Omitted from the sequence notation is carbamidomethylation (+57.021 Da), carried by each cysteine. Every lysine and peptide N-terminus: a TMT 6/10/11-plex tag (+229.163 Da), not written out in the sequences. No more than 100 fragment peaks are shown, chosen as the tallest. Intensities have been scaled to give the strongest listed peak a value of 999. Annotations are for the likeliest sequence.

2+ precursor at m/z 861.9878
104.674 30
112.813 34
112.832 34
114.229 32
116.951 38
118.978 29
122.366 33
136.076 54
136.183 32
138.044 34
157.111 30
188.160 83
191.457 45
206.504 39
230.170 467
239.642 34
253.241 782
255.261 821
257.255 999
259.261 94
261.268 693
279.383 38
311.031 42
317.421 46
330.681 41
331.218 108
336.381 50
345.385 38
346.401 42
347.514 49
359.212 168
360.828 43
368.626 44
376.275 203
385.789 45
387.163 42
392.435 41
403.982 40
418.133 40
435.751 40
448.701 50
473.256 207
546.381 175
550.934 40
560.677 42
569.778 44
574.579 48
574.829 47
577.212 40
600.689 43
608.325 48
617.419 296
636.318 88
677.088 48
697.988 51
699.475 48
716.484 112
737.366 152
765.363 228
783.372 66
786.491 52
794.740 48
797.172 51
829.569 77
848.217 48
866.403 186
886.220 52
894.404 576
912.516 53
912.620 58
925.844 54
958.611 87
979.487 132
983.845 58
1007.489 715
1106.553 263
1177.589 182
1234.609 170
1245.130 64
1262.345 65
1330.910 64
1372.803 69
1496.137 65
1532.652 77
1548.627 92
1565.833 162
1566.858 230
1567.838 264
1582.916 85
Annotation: 136.076 imm Y; 230.170 tag ion; 331.218 a1; 359.212 b1; 376.275 y1; 473.256 b2; 546.381 y3; 608.325 a3; 617.419 y4; 636.318 b3; 716.484 y5; 737.366 a4; 765.363 b4; 829.569 y6; 866.403 a5; 894.404 b5; 958.611 y7; 979.487 a6; 1007.489 b6; 1106.553 b7; 1177.589 b8; 1234.609 b9
Hits:
#1 ENYEELVAGLK | 0.99
Elemental formula: C72[13C]8H129N15[15N]2O24
Monoisotopic mass: 1721.9605 Da
Mass error: +0.3 ppm
Matched intensity: 41%
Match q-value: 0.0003
Organism: Mytilus galloprovincialis
Residues whose order the peaks leave open: none

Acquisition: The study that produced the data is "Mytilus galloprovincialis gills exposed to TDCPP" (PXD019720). This sample is of Mytilus galloprovincialis origin. Sample conditions: run type: fraction series; material: gills; mixed conditions: control, solvent control (acetone) and TDCPP 10 µg/L at 7 and 28 days; extract: high pH reversed-phase peptide fraction; fraction: fraction 4. For digestion, trypsin was used. Mass spectrometer used: LTQ Orbitrap Elite.